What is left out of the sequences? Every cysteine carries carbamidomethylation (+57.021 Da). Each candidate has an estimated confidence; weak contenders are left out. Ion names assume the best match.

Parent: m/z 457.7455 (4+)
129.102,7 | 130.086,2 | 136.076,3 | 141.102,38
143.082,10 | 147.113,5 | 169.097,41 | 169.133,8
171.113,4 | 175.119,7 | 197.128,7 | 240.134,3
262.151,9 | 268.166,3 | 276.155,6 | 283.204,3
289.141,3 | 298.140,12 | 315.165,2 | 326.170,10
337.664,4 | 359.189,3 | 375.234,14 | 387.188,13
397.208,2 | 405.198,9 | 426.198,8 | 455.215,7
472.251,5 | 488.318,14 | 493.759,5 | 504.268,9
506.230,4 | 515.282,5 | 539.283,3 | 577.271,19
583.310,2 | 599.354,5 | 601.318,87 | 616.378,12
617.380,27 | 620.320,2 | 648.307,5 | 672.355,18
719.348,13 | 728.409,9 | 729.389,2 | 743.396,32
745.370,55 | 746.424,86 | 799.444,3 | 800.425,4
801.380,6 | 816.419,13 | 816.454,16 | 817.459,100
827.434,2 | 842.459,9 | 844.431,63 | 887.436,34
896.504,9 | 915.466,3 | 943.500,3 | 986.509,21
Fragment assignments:
147.113 → y1 +K
276.155 → y2 +E
405.198 → y3 +E
504.268 → y4 +V
601.318 → y5 +P
672.355 → y6 +A
743.396 → y7 +A
842.459 → y8 +V
143.082 → b2 +AA
240.134 → b3 +P
577.271 → b6 +AEH
289.141 → b6 2+
648.307 → b7 +A
719.348 → b8 +A
887.436 → b10 +PA
986.509 → b11 +V
493.759 → b11 2+
129.102 → y1-H2O
130.086 → y1-NH3
387.188 → y3-H2O
583.310 → y5-H2O
268.166 → PAV internal
298.140 → PAE internal
326.170 → PVE internal
397.208 → APVE internal
455.215 → PVEE internal
Best hit: AAPAEHAAPAVVAAPVEEK
Match confidence: 0.99
Mods: none
Formula: C81H130N22O26
Cleavages seen: 14 of 18
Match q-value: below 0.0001
From protein: Uncharacterized protein (SMACR_03483, A0A8S8ZQJ9)
Residues: 134-152
Organism: Sordaria macrospora
Precursor neutral mass: 1826.953 Da

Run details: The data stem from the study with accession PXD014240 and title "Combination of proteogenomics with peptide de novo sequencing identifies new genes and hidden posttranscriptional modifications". The analysed material came from Sordaria macrospora. Enzyme used for proteolysis: trypsin.